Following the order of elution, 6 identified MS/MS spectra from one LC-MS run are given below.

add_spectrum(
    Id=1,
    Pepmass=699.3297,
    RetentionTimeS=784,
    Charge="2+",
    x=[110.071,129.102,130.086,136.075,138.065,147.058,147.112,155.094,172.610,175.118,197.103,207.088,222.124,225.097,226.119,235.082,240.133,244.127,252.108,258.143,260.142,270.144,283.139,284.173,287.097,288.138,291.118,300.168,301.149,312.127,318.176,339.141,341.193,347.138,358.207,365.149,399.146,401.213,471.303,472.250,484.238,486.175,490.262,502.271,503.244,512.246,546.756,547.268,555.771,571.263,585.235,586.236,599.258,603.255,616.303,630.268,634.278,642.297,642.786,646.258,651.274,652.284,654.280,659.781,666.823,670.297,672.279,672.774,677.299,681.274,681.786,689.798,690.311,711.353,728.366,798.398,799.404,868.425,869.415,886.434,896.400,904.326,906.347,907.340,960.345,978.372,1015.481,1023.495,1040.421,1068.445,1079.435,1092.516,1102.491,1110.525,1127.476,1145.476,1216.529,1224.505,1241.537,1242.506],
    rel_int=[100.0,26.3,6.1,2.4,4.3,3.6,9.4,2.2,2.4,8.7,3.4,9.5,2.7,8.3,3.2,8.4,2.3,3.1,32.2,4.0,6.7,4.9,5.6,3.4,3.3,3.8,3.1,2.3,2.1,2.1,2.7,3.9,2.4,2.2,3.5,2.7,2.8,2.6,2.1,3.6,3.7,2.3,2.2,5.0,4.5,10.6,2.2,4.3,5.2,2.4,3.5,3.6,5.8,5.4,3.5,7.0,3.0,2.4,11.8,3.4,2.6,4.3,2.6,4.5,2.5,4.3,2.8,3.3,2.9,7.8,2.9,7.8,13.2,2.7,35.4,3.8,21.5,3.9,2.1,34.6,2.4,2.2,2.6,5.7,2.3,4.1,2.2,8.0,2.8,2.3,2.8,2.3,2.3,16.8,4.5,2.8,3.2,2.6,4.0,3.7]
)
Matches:
#1 IC[+71.0371]SHSAPEQQAR (90%)
Assignments: Imm-H at 110.071, y1 at 175.118, internal-SH-CO at 197.103, internal-SH-H2O at 207.088, internal-SH at 225.097, a2 at 260.142, b2 at 288.138, internal-SHS at 312.127, internal-C[+71.0371]SH at 399.146, internal-C[+71.0371]SHS at 486.175, y4 at 502.271, y9-H2O^2 at 503.244, y9^2 at 512.246, y10-H2O^2 at 546.756, y10^2 at 555.771, a5 at 571.263, b5 at 599.258, y11-NH3^2 at 634.278, a6 at 642.297, y11^2 at 642.786, b6-H2O at 652.284, b6 at 670.297, y6 at 728.366, y7 at 799.404, y8-H2O at 868.425, y8-NH3 at 869.415, y8 at 886.434, b8 at 896.400, y9 at 1023.495, y10-H2O at 1092.516, y10 at 1110.525

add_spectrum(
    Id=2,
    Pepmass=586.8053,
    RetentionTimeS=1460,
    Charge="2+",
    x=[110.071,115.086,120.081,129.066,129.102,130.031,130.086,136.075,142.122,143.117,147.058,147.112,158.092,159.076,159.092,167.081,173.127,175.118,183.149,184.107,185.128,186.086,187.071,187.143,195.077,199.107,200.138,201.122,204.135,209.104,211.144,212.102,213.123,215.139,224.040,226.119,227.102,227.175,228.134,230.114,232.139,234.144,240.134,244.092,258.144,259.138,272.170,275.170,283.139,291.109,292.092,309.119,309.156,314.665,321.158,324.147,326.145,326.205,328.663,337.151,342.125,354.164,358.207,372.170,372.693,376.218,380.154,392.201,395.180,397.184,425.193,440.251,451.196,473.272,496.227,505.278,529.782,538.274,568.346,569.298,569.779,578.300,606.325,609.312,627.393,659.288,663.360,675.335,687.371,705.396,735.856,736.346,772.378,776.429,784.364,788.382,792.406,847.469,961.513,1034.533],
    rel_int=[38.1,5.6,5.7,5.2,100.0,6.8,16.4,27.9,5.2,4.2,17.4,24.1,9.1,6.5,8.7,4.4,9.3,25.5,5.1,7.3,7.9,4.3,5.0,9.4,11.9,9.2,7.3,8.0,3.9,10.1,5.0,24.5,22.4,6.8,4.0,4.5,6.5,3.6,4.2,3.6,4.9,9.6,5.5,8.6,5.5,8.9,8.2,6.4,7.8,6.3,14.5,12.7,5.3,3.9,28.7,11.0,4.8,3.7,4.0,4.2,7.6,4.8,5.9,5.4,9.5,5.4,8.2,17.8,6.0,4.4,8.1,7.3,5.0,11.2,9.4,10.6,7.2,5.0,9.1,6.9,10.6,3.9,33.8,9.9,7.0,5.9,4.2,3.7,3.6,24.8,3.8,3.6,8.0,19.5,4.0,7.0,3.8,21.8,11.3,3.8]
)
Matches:
#1 NPNAAVTLAC[+71.0371]K (90%)
Assignments: y1-H2O at 129.102, y1-NH3 at 130.086, y1 at 147.112, a2 at 184.107, b2-NH3 at 195.077, b2 at 212.102, internal-PNA at 283.139, b3-NH3 at 309.119, y2 at 321.158, b3 at 326.145, b4-NH3 at 380.154, b4 at 397.184, b5-NH3 at 451.196, y4 at 505.278, y10^2 at 529.782, parent-NH3^2 at 578.300, y5 at 606.325, y6 at 705.396, y7 at 776.429, y8 at 847.469, y9 at 961.513

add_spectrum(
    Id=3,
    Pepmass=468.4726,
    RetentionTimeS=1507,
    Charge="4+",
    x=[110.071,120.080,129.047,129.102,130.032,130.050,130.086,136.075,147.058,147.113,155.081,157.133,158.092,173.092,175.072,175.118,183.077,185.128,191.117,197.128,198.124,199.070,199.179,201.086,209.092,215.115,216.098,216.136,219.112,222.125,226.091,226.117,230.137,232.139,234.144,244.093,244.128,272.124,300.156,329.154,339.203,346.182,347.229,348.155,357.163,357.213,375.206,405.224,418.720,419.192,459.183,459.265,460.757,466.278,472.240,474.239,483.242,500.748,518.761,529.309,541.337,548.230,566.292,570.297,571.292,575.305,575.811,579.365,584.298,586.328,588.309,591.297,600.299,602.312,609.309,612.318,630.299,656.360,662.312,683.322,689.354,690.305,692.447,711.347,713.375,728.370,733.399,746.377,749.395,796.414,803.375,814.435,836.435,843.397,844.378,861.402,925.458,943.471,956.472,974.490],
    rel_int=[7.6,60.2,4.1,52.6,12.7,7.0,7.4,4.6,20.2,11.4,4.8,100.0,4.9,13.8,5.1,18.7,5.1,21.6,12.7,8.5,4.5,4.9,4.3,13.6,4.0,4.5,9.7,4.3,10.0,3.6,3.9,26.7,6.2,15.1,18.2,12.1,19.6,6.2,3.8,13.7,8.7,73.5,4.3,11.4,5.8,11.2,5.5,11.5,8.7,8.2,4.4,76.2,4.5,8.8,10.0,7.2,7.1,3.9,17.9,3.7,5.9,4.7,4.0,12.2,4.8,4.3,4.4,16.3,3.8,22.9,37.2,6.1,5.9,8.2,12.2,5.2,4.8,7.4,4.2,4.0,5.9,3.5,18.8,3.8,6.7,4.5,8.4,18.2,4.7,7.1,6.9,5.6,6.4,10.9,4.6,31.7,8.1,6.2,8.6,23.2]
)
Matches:
#1 FAEAEC[+71.0371]LAESHQHLSK (90%)
Assignments: Imm-H at 110.071, Imm-F at 120.080, y1-H2O at 129.102, y1-NH3 at 130.086, y1 at 147.113, a2 at 191.117, y2-H2O at 216.136, b2 at 219.112, y2 at 234.144, internal-AEA at 272.124, y3 at 347.229, b3 at 348.155, y6^2 at 375.206, y7^2 at 418.720, b4 at 419.192, y4-H2O at 466.278, y8-H2O^2 at 474.239, y8^2 at 483.242, y9^2 at 518.761, b5 at 548.230, y10-H2O^2 at 566.292, y10^2 at 575.305, y10^2 13C at 575.811, y6 at 749.395, y7 at 836.435
Further peaks fit a co-eluting peptide: ALDKLDGTEINGR (3+, m/z 467.91): y1 at 175.118, b2 at 185.128, y2 at 232.139, b3 at 300.156, y3 at 346.182, y4 at 459.265, b5 at 541.337, y5 at 588.309, b6 at 656.360, y6 at 689.354, y7 at 746.377, y8 at 861.402, b9 at 943.471, y9 at 974.490

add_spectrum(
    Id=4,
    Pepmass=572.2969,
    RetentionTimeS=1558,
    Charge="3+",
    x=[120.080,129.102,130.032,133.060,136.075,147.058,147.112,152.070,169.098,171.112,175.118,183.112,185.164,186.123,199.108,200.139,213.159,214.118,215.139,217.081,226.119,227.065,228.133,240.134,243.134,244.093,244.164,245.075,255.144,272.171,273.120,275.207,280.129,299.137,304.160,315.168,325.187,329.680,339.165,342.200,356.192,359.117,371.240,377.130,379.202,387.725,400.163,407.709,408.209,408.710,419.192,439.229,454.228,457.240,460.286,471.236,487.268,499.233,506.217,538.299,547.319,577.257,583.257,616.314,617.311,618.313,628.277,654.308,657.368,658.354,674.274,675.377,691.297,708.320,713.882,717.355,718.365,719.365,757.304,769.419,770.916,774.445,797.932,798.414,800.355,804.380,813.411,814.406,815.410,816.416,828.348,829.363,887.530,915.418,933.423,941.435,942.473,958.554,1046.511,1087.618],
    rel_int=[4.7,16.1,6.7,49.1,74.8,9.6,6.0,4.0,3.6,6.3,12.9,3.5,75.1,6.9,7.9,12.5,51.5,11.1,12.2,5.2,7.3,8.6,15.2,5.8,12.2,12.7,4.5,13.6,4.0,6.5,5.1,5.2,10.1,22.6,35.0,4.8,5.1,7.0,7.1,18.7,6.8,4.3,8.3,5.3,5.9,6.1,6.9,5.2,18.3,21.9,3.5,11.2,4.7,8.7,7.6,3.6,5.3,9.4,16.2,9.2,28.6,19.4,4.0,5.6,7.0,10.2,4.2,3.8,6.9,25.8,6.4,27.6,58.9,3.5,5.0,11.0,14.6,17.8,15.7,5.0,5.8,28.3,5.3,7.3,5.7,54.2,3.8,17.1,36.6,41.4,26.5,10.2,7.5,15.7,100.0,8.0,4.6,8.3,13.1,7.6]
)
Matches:
#1 C[+71.0371]PQVEEAIVQSGQKK (90%)
Assignments: y1-H2O at 129.102, a1 at 147.058, y1 at 147.112, y2 at 275.207, y6-NH3^2 at 329.680, y7^2 at 387.725, b3 at 400.163, y4 at 460.286, a4 at 471.236, b4 at 499.233, y5 at 547.319, b5 at 628.277, y6-H2O at 657.368, y12^2 at 658.354, y6 at 675.377, y13-NH3^2 at 713.882, y14^2 at 770.916, y7 at 774.445, a7 at 800.355, b7 at 828.348, y8 at 887.530, b8 at 941.435, y9 at 958.554, y10 at 1087.618

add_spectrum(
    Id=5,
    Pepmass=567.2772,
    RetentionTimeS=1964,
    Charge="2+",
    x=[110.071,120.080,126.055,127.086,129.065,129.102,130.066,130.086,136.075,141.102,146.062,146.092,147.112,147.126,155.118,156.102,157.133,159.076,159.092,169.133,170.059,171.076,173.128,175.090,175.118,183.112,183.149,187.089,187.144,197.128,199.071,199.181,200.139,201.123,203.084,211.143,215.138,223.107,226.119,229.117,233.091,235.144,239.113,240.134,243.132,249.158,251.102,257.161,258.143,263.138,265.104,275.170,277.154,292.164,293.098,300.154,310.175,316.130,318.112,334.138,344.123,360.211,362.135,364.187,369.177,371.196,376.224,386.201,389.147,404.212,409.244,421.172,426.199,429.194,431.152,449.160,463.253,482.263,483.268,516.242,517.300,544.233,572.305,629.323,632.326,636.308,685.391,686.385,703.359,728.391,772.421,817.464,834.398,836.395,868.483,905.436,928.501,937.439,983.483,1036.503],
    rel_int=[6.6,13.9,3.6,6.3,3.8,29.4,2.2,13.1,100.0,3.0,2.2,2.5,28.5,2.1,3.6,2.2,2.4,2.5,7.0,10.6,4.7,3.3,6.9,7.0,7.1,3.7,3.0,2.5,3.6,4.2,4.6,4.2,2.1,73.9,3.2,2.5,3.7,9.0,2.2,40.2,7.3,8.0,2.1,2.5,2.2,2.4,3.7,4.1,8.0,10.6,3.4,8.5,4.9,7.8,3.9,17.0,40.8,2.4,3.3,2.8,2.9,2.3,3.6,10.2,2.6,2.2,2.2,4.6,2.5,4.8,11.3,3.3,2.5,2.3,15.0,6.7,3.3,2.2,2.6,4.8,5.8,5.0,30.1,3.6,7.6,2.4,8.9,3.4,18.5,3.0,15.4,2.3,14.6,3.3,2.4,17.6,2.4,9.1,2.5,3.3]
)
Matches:
#1 DLAMADLEQK (99%)
Cleavages seen: 8 of 9
Assignments: y1-H2O at 129.102, y1-NH3 at 130.086, y1 at 147.112, a2 at 201.123, b2 at 229.117, y2-H2O at 257.161, y2-NH3 at 258.143, y2 at 275.170, b3 at 300.154, internal-MAD at 318.112, y3-H2O at 386.201, internal-AMAD at 389.147, y3 at 404.212, internal-ADLE at 429.194, y4 at 517.300, y5 at 632.326, y6 at 703.359, y7 at 834.398, y8 at 905.436

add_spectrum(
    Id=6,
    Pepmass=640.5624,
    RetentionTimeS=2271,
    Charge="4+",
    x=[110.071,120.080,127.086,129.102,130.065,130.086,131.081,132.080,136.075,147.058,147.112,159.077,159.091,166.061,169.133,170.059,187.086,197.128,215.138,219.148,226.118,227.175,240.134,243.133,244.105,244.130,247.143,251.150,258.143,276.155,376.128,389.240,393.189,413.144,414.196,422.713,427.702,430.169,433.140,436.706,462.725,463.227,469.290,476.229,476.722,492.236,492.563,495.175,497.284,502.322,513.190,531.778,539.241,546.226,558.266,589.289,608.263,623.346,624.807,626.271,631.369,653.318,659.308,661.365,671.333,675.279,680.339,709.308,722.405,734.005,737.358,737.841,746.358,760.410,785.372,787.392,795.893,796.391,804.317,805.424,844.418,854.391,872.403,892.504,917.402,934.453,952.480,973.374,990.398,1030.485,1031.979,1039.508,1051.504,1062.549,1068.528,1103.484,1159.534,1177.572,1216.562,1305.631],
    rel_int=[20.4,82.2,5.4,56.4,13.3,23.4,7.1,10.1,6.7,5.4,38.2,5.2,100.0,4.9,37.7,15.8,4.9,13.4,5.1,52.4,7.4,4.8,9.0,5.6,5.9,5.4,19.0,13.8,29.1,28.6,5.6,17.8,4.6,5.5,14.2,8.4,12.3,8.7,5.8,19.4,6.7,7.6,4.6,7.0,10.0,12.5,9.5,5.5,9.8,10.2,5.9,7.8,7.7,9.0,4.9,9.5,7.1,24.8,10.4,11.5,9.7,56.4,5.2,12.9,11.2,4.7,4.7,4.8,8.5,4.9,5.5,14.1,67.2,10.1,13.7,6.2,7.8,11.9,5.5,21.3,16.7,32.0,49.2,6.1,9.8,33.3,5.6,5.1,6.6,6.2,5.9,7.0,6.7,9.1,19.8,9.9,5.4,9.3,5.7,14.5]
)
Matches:
#1 FVIHC[+71.0371]NSPVWGADKC[+71.0371]EELLEK (90%)
Assignments: Imm-H at 110.071, Imm-F at 120.080, y1-H2O at 129.102, y1-NH3 at 130.086, y1 at 147.112, Imm-W at 159.091, internal-PV-CO at 169.133, internal-PV at 197.128, internal-EL-CO at 215.138, a2 at 219.148, internal-LL at 227.175, internal-EL at 243.133, internal-WG at 244.105, internal-DK at 244.130, b2 at 247.143, internal-IH at 251.150, y2-H2O at 258.143, y2 at 276.155, internal-C[+71.0371]NS at 376.128, y3 at 389.240, b6^2 at 393.189, b7-H2O^2 at 427.702, internal-WGAD at 430.169, internal-C[+71.0371]EE at 433.140, b7^2 at 436.706, a4 at 469.290, b8-H2O^2 at 476.229, b8-NH3^2 at 476.722, b4 at 497.284, y4 at 502.322, y8^2 at 531.778, internal-IHC[+71.0371]N at 539.241, y9^2 at 589.289, y10^2 at 624.807, y5 at 631.369, y11^2 at 653.318, b5 at 671.333, y18^3 at 734.005, y12-H2O^2 at 737.358, y12-NH3^2 at 737.841, y12^2 at 746.358, y6 at 760.410, b6 at 785.372, y13^2 at 795.893, y13^2 13C at 796.391, y14^2 at 844.418, b7-H2O at 854.391, b7 at 872.403, y7 at 934.453, y17^2 at 1031.979, b9-NH3 at 1051.504, y8 at 1062.549, b9 at 1068.528, y9 at 1177.572, y11 at 1305.631

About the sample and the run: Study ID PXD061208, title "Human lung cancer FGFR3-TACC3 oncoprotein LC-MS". Source organism: Homo sapiens. Sample details: strain: A549; material: cell lysate immunoprecipitate; genotype: FGFR3 overexpression; extract: anti-FLAG immunoprecipitation. Protease: trypsin. Instrument used: Orbitrap Exploris 480. Fragmentation used: HCD.